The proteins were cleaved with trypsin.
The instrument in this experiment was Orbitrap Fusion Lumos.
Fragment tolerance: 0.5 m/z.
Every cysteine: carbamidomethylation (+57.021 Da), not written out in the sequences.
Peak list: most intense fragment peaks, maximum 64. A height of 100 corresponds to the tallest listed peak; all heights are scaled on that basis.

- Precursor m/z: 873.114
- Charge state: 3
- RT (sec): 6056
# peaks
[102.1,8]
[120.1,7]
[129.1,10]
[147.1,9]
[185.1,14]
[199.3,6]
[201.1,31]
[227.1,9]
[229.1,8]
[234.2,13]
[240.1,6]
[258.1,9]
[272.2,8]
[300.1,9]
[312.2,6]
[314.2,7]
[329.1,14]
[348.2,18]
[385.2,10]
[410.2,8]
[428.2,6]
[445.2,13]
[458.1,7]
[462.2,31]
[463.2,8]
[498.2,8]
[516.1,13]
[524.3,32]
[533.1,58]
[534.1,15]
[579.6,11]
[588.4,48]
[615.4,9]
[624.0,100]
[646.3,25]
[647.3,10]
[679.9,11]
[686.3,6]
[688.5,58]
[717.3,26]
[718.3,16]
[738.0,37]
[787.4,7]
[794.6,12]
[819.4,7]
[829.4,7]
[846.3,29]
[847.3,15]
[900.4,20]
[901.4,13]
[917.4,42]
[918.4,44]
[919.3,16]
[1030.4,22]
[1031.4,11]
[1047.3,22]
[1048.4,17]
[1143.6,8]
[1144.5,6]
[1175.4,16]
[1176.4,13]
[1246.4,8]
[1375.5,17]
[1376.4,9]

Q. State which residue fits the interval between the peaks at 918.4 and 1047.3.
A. The distance between the peaks is 128.9, which fits the residue mass of glutamate (E), 129.0.

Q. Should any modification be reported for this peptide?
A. Yep: cyclisation to pyroglutamate on the N-terminus.

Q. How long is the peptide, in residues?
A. Its length is 25 residues.

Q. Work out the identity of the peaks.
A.
129.1: y(1)-H2O
147.1: y(1)
234.2: y(2)
348.2: y(3)
410.2: b(4) or b(8)^2+
445.2: y(4)-NH3
462.2: y(4)
463.2: y(4) iso1
516.1: y(5)-NH3 or y(10)^2+
524.3: b(5) or b(10)^2+
533.1: y(5)
534.1: y(5) iso1
588.4: b(11)^2+
624.0: b(12)^2+
646.3: y(6)
647.3: y(6) iso1
686.3: y(13)^2+
688.5: b(13)^2+
717.3: y(7)
738.0: b(14)^2+
794.6: b(15)^2+
819.4: b(8)
829.4: y(8)-NH3
846.3: y(8)
847.3: y(8) iso1
917.4: y(9)
918.4: b(9)
919.3: b(9) iso1
1030.4: y(10)
1031.4: y(10) iso1
1047.3: b(10)
1048.4: b(10) iso1
1143.6: y(11)
1144.5: y(11) iso1
1175.4: b(11)
1176.4: b(11) iso1
1246.4: b(12)
1375.5: b(13)
1376.4: b(13) iso1

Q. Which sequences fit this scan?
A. (pyro)-QALNNGHTVEQAEVLLAEALANNSK
P(correct): 0.99

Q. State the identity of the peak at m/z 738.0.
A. At m/z 738.0 the ion is b(14)^2+, which denotes the first 14 residues (QALNNGHTVEQAEV), charge 2+.

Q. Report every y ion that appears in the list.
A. y1, y2, y3, y4, y5, y6, y7, y8, y9, y10, y11 and y13.

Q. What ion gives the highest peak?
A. m/z 624.0, ion b(12)^2+, the first 12 residues (QALNNGHTVEQA), charge 2+.